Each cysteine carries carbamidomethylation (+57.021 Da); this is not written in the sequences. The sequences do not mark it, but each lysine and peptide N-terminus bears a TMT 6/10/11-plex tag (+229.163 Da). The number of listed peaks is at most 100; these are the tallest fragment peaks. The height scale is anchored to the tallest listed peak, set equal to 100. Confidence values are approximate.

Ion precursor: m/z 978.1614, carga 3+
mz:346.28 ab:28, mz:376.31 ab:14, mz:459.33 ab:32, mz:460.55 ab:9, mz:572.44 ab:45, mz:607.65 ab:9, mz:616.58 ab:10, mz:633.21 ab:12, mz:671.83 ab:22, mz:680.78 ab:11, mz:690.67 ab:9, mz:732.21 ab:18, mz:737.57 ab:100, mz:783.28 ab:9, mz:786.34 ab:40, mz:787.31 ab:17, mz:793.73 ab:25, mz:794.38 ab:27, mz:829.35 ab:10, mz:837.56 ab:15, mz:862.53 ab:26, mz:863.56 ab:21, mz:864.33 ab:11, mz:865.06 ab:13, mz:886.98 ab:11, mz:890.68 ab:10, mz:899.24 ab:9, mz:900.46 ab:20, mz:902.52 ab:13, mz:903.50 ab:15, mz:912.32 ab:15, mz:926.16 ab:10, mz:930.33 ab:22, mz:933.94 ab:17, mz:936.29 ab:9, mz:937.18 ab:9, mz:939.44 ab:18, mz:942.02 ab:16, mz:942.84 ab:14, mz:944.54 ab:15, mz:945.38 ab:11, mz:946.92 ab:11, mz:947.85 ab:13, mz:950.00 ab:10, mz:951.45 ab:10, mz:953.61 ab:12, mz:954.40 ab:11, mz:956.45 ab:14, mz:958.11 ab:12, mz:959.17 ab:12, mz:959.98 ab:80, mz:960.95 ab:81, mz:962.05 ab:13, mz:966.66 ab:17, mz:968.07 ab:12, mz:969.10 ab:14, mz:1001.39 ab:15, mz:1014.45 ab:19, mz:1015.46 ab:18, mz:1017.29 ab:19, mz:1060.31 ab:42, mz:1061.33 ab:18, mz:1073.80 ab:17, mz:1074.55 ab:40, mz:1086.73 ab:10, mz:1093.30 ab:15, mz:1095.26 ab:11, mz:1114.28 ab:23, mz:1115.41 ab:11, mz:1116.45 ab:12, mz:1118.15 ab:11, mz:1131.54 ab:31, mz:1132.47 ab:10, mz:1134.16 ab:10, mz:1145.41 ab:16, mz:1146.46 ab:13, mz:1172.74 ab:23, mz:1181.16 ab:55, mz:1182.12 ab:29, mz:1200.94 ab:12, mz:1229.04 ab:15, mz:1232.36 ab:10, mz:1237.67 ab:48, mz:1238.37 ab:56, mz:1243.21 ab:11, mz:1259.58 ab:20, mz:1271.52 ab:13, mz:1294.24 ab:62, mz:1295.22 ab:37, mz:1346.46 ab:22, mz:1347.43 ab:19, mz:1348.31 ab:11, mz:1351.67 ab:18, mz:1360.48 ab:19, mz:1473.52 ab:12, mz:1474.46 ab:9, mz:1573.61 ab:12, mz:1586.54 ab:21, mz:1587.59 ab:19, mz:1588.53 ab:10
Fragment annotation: 346.28 y4, 459.33 y5 +L, 572.44 y6 +I, 786.34 y8 +DV, 1014.45 y10 +DI, 1259.58 y12 +NM, 937.18 y18 2+, 1060.31 b7, 737.57 b11 2+, 837.56 b13 2+ +IS, 959.98 b15 2+ +NM, 1181.16 b19 2+, 1237.67 b20 2+ +I, 1294.24 b21 2+ +L, 1131.54 b8 or b18 2+, 787.31 y8 13C, 1061.33 b7 13C
Rank 1: QEGCQDIATQLISNMDIDVILGGGR 0.99
Mods: only the fixed ones
Elemental formula: C119[13C]4H207N34[15N]O43S2
Order not shown by the fragments: Q1-I7, A8-L11, I12-S13, N14-M15, D16-I17, D18-V19, G22-R25

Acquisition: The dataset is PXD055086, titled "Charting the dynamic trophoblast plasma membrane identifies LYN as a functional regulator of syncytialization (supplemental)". The sample derives from Homo sapiens. The study maps how the plasma membrane proteome of placental cytotrophoblasts changes as they fuse into syncytiotrophoblast. It uses peroxidase-catalyzed proximity biotinylation, streptavidin enrichment and quantitative proteomics across differentiation. This supplemental deposit holds a single run. Recorded for this sample: extract: streptavidin enrichment of proximity-biotinylated plasma membrane proteins. Proteolysis was carried out with trypsin. Acquired on Orbitrap Fusion Lumos with CID. Fragment m/z values are accurate only to about 0.5.